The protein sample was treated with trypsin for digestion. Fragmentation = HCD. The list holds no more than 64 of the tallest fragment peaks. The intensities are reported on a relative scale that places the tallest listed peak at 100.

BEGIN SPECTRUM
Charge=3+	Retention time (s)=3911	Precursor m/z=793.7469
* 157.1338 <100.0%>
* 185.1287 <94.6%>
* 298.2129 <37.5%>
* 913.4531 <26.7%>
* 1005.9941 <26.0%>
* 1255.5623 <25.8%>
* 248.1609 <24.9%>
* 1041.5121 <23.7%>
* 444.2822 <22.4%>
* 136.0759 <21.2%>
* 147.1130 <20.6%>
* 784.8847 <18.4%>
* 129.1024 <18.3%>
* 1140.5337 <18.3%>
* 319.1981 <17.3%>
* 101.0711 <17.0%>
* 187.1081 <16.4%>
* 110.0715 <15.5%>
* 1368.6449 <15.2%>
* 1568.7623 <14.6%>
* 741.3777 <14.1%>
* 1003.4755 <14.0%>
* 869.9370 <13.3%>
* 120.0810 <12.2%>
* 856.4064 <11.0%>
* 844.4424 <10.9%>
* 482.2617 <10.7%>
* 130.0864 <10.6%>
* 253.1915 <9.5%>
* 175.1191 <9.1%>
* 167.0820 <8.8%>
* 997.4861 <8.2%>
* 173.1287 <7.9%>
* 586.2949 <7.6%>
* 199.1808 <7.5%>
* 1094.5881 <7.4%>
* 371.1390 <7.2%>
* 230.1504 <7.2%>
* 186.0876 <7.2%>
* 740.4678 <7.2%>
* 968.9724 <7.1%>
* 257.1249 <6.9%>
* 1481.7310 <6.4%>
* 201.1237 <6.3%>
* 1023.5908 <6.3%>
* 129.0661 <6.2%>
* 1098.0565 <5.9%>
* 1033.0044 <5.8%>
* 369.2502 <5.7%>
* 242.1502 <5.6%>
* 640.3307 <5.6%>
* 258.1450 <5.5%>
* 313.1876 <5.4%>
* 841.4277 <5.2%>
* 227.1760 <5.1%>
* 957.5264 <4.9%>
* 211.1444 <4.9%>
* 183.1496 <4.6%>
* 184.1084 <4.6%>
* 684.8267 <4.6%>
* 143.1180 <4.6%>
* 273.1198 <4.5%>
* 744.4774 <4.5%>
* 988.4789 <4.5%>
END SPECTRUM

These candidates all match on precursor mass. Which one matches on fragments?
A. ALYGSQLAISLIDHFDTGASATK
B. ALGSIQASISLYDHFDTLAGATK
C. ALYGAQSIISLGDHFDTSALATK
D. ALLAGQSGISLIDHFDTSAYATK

D, peptide ALLAGQSGISLIDHFDTSAYATK. Matched b and y ions per candidate: 5 for A, 7 for B, 5 for C and 24 for D.

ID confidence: firm, 99%
Matched peaks: 101.0711 = Q immonium; 110.0715 = H immonium; 120.0810 = F immonium; 129.0661 = internal AG; 129.1024 = y1-H2O; 130.0864 = y1-NH3; 136.0759 = Y immonium; 147.1130 = y1; 157.1338 = a2; 173.1287 = internal IS-CO; 185.1287 = b2; 186.0876 = internal GQ; 199.1808 = internal LL-CO; 201.1237 = internal IS; 227.1760 = internal LL; 230.1504 = y2-H2O; 242.1502 = internal LAG; 248.1609 = y2; 257.1249 = internal AGQ; 258.1450 = internal SGI; 273.1198 = internal GQS; 298.2129 = b3; 319.1981 = y3; 369.2502 = b4; 482.2617 = y4; 640.3307 = y6; 684.8267 = y12++; 741.3777 = y7; 784.8847 = y14++; 841.4277 = y15++; 856.4064 = y8; 869.9370 = y16++; 913.4531 = y17++; 968.9724 = y18-NH3++; 997.4861 = y19-NH3++; 1003.4755 = y9; 1005.9941 = y19++; 1033.0044 = y20-NH3++; 1041.5121 = y20++; 1098.0565 = y21++; 1140.5337 = y10; 1255.5623 = y11; 1368.6449 = y12; 1481.7310 = y13; 1568.7623 = y14